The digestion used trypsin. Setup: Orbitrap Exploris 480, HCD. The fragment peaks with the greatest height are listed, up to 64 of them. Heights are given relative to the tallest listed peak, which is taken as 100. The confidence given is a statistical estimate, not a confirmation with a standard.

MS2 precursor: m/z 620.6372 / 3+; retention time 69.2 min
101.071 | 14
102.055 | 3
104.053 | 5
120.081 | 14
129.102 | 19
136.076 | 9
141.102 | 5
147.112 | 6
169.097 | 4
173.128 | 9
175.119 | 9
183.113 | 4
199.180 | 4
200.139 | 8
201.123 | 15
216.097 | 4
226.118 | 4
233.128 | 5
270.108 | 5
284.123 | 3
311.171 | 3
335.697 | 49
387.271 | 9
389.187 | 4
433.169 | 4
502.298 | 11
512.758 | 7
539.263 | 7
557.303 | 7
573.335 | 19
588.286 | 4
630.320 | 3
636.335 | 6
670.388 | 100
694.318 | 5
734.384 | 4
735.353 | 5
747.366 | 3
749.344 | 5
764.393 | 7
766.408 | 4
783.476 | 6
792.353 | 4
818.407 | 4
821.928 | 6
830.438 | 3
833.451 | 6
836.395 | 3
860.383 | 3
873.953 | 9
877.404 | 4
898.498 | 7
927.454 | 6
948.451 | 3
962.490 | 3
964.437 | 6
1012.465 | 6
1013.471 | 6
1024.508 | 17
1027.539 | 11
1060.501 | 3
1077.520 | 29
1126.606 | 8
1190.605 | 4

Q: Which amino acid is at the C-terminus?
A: Lysine (K).

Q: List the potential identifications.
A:
* MKVDNFTPYQFNEVK: 99%

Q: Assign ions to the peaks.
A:
Imm-Q 101.071
Imm-E 102.055
Imm-M 104.053
Imm-F 120.081
y1-18 129.102
Imm-Y 136.076
y1 147.112
y8^2 512.758
b5 588.286
y5 636.335
b6 735.353
y6-17 747.366
y6 764.393
b7 836.395
y7 927.454
y8 1024.508
Probable second peptide in the scan: LSQYNKVEDIPADVLR, charge 3, m/z 620.67; its peaks: y1 175.119, b2 201.123, y3 387.271, y4 502.298, y5 573.335, y6 670.388, b6 734.384, y7 783.476, b7 833.451, y8 898.498, b8 962.490, y9 1027.539, b9 1077.520, y10 1126.606, b10 1190.605